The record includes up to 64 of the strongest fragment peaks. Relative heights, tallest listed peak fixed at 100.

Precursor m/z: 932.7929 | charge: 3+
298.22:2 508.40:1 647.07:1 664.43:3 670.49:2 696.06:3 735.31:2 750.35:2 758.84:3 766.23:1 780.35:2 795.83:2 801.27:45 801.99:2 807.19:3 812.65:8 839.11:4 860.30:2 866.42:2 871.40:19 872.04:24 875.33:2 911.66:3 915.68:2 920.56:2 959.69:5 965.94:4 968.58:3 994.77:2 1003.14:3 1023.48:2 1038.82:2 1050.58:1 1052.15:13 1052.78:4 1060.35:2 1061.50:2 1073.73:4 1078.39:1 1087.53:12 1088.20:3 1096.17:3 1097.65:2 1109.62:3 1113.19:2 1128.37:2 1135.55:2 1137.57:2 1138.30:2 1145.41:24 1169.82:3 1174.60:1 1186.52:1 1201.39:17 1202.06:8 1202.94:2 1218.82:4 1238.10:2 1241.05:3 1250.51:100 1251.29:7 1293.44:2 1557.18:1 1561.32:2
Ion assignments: b(16)^2 = 812.65 | y(8) = 871.40 | y(18)^2 = 959.69 | y(9) = 968.58 | y(20)-H3PO4^2 = 1003.14 | y(20)^2 = 1052.15 | y(21)^2 = 1087.53 | y(22)-H3PO4^2 = 1096.17 | y(22)^2 or y(12)-H3PO4 = 1145.41 | y(23)^2 = 1202.06 | y(24)-H2O^2 = 1241.05 | y(24)^2 = 1250.51
Top hit: LALPIDAGQAEDLVFAGM[Oxidation]PAPFGKGS[Phospho]K, probability 99%
PTMs: oxidation on M18 and phosphorylation on S26
Precursor mass error: -1.3 ppm
Bond coverage: 8 of 26
Residues whose order the peaks leave open: L1-L3, I5-D6, G8-Q9, A10-A16, G17-M18, A20-K27

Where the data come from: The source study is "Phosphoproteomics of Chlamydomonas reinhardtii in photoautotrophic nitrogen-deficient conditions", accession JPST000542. Experimental condition: organism: Chlamydomonas reinhardtii; material: cells; genotype: wild type; medium: photoautotrophic, nitrogen-deficient, air with 5% CO2. Proteins were cut into peptides with trypsin. Measured on LTQ Orbitrap. Fragments were measured at unit resolution, so match them within 0.5 m/z.